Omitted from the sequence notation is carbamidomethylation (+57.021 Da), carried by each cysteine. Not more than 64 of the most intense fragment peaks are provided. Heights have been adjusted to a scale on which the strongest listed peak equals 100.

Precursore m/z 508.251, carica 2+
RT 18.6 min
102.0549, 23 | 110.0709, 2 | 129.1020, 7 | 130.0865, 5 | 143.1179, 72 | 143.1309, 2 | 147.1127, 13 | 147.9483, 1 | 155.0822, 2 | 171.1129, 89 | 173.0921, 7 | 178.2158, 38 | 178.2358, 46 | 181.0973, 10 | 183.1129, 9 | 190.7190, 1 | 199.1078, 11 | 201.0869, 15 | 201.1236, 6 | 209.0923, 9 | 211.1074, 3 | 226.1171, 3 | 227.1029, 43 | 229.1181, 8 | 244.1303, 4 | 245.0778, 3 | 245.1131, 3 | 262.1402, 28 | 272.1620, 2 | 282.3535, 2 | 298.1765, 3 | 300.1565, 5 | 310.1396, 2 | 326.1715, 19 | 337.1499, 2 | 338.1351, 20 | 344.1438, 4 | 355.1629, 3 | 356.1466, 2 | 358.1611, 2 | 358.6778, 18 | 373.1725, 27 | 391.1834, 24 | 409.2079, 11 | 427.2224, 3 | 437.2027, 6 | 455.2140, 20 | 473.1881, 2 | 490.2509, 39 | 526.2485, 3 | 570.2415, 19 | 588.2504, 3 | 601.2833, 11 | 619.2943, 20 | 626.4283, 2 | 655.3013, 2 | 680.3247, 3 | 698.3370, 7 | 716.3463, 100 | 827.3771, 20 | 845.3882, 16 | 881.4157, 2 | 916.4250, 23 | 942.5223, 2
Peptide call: VAEPEVEDK
ID confidence: near certain, 99%
Intensity explained: 83%; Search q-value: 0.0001; Measured neutral mass: 1014.487 Da; Stretches of unproven order: none
Peak annotations:
102.0549, 23 imm E | 110.0709, 2 unassigned | 129.1020, 7 y1-H2O | 130.0865, 5 y1-NH3 | 143.1179, 72 a2 | 143.1309, 2 unassigned | 147.1127, 13 y1 | 147.9483, 1 unassigned | 155.0822, 2 unassigned | 171.1129, 89 b2 | 173.0921, 7 AE-CO internal | 178.2158, 38 unassigned | 178.2358, 46 unassigned | 181.0973, 10 unassigned | 183.1129, 9 unassigned | 190.7190, 1 unassigned | 199.1078, 11 EP-CO internal | 201.0869, 15 AE internal | 201.1236, 6 EV-CO internal | 209.0923, 9 EP-H2O internal | 211.1074, 3 EV-H2O internal | 226.1171, 3 unassigned | 227.1029, 43 EP internal | 229.1181, 8 EV internal | 244.1303, 4 y2-H2O | 245.0778, 3 ED internal | 245.1131, 3 y2-NH3 | 262.1402, 28 y2 | 272.1620, 2 a3 | 282.3535, 2 unassigned | 298.1765, 3 unassigned | 300.1565, 5 b3 | 310.1396, 2 unassigned | 326.1715, 19 PEV internal | 337.1499, 2 unassigned | 338.1351, 20 EPE-H2O internal | 344.1438, 4 VED internal | 355.1629, 3 unassigned | 356.1466, 2 EPE internal | 358.1611, 2 EVE internal | 358.6778, 18 y6++ | 373.1725, 27 y3-H2O | 391.1834, 24 y3 | 409.2079, 11 unassigned | 427.2224, 3 unassigned | 437.2027, 6 unassigned | 455.2140, 20 EPEV internal | 473.1881, 2 EVED internal | 490.2509, 39 y4 | 526.2485, 3 b5 | 570.2415, 19 PEVED internal | 588.2504, 3 unassigned | 601.2833, 11 y5-H2O | 619.2943, 20 y5 | 626.4283, 2 unassigned | 655.3013, 2 unassigned | 680.3247, 3 unassigned | 698.3370, 7 y6-H2O | 716.3463, 100 y6 | 827.3771, 20 y7-H2O | 845.3882, 16 y7 | 881.4157, 2 unassigned | 916.4250, 23 y8 | 942.5223, 2 unassigned

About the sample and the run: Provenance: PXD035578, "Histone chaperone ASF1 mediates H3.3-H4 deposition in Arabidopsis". Taxonomy: Arabidopsis thaliana. Sample conditions: strain: Col-0; method: IP-MS, 140 min gradient, Orbitrap. Digestion was done with trypsin. Which fragmentation method? HCD.